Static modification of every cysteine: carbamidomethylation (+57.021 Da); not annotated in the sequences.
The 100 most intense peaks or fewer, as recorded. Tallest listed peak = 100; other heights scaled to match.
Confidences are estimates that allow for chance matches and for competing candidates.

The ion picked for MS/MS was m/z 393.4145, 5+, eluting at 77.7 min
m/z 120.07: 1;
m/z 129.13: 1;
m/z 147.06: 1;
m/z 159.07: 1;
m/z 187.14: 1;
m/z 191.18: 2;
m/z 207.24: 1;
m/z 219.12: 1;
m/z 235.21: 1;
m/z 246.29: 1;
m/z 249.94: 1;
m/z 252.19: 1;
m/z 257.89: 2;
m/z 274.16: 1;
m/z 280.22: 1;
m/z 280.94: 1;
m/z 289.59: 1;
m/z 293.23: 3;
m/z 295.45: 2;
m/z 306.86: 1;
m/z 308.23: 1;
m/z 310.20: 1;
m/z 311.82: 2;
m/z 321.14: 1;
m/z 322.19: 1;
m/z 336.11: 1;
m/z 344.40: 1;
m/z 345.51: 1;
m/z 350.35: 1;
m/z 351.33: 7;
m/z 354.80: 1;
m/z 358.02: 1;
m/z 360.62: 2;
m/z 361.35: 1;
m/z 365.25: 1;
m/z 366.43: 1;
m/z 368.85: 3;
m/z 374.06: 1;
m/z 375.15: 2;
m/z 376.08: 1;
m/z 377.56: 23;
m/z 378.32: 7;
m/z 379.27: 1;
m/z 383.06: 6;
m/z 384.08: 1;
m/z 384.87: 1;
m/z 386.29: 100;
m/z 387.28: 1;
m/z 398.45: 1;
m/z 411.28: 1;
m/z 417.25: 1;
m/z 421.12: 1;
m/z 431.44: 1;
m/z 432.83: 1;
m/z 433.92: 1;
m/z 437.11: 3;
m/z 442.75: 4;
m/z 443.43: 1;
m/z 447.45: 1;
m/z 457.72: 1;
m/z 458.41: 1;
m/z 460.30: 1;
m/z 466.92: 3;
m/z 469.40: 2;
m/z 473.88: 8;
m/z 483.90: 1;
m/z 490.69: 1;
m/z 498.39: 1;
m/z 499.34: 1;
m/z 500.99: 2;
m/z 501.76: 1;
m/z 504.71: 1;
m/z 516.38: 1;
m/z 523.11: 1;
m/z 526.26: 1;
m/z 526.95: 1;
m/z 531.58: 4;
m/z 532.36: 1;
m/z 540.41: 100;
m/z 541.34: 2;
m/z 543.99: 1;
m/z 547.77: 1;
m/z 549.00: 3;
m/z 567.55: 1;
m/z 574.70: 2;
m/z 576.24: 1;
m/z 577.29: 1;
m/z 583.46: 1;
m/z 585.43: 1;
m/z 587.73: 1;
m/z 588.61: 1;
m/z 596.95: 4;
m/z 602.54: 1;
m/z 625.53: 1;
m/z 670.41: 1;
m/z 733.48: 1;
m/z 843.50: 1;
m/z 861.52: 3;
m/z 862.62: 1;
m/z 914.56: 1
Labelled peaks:
y5++: 293.23
y6++ +W: 386.29
y7++ +I: 442.75
y9+++ +DF: 383.06
b8++: 466.92
b9++ +F: 540.41
b10++ +I: 596.95
a2: 191.18
Interpretation: AFKNDKIDFIWSHTLK
Probability: 0.90
Runners-up: none in contention
PTMs: none
Elemental formula: C93H139N23O24
Calculated mass: 1962.0363 Da
Explained intensity: 64%
Bond coverage: 5 of 15
Taxon: Staphylococcus aureus
Neutral mass: 1962.036 Da
Order taken from the database: A1-I7, S12-K16

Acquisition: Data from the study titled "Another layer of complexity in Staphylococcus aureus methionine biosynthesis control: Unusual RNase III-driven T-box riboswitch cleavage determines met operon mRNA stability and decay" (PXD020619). The sample analysed here came from Staphylococcus aureus subsp. aureus str. Newman. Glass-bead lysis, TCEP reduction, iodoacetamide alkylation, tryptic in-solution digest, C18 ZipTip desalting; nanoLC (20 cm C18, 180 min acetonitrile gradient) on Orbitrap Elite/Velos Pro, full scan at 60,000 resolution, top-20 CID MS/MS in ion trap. The sample: strain: Newman; material: cells; medium: chemically defined medium without methionine; treatment: methionine addition after methionine deprivation; dose: 10 mM methionine; time: 60 min after methionine addition; method: Orbitrap Elite, label-free. Proteins were digested with trypsin. Fragmentation = CID. Fragment m/z values are accurate only to about 0.5.